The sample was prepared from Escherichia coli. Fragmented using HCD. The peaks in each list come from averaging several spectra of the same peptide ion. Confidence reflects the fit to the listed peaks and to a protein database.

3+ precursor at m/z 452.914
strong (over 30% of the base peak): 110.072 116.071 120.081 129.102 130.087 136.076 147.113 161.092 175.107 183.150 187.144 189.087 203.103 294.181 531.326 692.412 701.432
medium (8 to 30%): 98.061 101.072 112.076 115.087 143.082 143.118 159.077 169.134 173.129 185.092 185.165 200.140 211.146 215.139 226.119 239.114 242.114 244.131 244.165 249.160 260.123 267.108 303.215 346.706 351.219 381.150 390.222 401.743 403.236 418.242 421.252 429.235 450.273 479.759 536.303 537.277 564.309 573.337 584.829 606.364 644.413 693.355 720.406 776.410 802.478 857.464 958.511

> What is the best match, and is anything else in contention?
TSPITHNGVGVFK
Confidence in the match: 99%
Other candidates: nothing close

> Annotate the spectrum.
147.113: y1; 294.181: y2; 450.273: y4; 606.364: y6; 720.406: y7; 857.464: y8; 429.235: y8^2+; 958.511: y9; 479.759: y9^2+; 536.303: y10^2+; 584.829: y11^2+; 390.222: y11^3+; 189.087: b2; 129.102: y1-H2O; 130.087: y1-NH3; 161.092: a2; 403.236: internal VGVF; 110.072: immonium H; 120.081: immonium F